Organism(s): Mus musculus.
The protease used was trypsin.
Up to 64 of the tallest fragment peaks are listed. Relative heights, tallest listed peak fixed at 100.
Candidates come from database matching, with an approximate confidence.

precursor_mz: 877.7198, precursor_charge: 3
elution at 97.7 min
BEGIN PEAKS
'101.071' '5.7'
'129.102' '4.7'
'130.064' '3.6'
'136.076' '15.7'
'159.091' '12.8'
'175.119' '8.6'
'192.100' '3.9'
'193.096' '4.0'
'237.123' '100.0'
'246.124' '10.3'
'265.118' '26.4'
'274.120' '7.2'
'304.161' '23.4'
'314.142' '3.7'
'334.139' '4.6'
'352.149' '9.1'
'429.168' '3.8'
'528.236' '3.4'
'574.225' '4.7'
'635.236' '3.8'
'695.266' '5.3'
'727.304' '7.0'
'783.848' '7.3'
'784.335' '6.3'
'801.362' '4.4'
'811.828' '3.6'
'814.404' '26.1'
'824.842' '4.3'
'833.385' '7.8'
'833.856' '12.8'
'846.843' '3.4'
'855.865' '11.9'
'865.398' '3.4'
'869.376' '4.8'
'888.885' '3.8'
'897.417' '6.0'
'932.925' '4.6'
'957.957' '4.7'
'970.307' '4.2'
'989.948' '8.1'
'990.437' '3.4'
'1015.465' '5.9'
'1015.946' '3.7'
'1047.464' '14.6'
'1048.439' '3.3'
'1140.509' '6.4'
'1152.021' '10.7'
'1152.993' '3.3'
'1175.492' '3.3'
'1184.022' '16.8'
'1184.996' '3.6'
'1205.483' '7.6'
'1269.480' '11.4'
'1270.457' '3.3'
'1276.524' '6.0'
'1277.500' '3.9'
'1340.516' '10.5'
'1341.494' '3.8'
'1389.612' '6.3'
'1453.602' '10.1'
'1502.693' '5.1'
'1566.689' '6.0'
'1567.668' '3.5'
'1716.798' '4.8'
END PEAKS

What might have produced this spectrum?
TYSWDNAQVILAGNKC(cam)DM(ox)EDER [firm]

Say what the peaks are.
175.119 = y1, 304.161 = y2, 695.266 = y5, 1269.480 = y10, 1340.516 = y11, 1453.602 = y12, 727.304 = y12^2, 1566.689 = y13, 783.848 = y13^2, 833.385 = y14^2, 897.417 = y15^2, 932.925 = y16^2, 989.948 = y17^2, 1047.464 = y18^2, 1140.509 = y19^2, 1184.022 = y20^2, 265.118 = b2, 352.149 = b3, 1205.483 = y10-64, 1276.524 = y11-64, 1389.612 = y12-64, 1502.693 = y13-64, 957.957 = y17-64^2, 1015.465 = y18-64^2, 1152.021 = y20-64^2, 334.139 = b3-18, 1048.439 = b9-17, 237.123 = a2, 246.124 = SW-28 internal, 274.120 = SW internal, 101.071 = imm Q, 136.076 = imm Y, 159.091 = imm W

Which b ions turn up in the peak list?
b2 and b3.

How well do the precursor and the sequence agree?
Theoretical m/z = 877.7198, thus error = -0.1 ppm.

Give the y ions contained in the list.
y1, y2, y5, y10, y11, y12, y13, y14, y15, y16, y17, y18, y19 and y20.